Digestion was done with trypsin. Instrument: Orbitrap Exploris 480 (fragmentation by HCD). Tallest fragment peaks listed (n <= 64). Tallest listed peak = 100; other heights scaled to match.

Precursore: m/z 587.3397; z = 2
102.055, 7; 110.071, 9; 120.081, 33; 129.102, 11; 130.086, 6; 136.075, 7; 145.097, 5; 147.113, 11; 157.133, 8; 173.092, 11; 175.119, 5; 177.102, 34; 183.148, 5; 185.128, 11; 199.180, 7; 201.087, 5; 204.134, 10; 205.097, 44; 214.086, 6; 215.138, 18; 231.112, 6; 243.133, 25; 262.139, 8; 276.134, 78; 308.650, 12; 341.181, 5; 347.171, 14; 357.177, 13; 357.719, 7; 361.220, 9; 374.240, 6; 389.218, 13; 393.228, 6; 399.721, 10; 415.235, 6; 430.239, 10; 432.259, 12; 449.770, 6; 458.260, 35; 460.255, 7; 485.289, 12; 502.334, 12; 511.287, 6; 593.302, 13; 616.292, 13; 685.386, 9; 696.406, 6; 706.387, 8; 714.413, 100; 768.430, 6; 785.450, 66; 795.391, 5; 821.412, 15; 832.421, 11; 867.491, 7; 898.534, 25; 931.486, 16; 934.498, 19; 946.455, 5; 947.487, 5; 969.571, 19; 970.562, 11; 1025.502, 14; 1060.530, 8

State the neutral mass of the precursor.
From (m/z − 1.00728) × 2 we get 1172.665 Da.

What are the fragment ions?
y1 +K 147.11
y2 +G 204.13
y4 +GL 374.24
y5 +K 502.33
y7 +PD 714.41
y8 +A 785.45
y8^2 393.23
y9 +L 898.53
y9^2 449.77
y10 +A 969.57
y10^2 485.29
b2 +GF 205.10
b3 +A 276.13
b4 +L 389.22
b5 +A 460.26
y1-H2O 129.10
y1-NH3 130.09
y7-H2O 696.41
y8-NH3 768.43
a2 177.10
a4 361.22
a5 432.26
AL-CO internal 157.13
AL internal 185.13
PDK internal 341.18
PDKGL internal 511.29
Imm-F 120.08

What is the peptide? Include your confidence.
GFALAPDKGLGK - probable